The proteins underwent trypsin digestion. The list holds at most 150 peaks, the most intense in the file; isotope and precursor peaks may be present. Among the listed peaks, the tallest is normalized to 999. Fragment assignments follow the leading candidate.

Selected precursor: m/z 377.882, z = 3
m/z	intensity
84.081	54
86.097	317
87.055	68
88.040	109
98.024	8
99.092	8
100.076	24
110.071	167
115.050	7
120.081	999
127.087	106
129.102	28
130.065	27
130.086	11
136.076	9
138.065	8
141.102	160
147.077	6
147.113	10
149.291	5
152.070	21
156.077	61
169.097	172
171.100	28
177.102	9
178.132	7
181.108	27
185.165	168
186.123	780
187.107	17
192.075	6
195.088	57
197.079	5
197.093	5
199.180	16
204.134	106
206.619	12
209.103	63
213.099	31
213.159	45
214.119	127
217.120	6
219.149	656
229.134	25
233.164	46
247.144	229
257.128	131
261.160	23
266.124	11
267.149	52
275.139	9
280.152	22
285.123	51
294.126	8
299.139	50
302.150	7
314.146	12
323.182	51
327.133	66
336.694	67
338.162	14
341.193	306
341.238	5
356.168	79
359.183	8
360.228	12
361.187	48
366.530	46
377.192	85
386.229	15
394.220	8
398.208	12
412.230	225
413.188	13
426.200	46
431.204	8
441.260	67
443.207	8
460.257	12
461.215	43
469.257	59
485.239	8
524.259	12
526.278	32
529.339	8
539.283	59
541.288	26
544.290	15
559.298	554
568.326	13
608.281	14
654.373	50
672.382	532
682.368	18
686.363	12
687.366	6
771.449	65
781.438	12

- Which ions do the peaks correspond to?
  147.113 y1, 204.134 y2, 341.193 y3, 171.100 y3(2+), 412.230 y4, 206.619 y4(2+), 559.298 y5, 280.152 y5(2+), 672.382 y6, 336.694 y6(2+), 771.449 y7, 386.229 y7(2+), 214.119 b2, 361.187 b3, 460.257 b4, 129.102 y1-18, 130.086 y1-17, 187.107 y2-17, 323.182 y3-18, 394.220 y4-18, 197.093 b2-17, 87.055 a1, 186.123 a2, 181.108 AH-28 internal, 185.165 VI-28 internal, 195.088 HG internal, 209.103 AH internal, 213.159 VI internal, 219.149 VF-28 internal, 233.164 IF-28 internal, 247.144 VF internal, 261.160 IF internal, 266.124 AHG internal, 360.228 FVI internal, 469.257 IFAH internal, 84.081 K-17 immonium, 86.097 L/I immonium, 110.071 H immonium, 120.081 F immonium

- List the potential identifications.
  1) NVFVIFAHGK	confident, 99%

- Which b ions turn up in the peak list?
  b2, b3 and b4.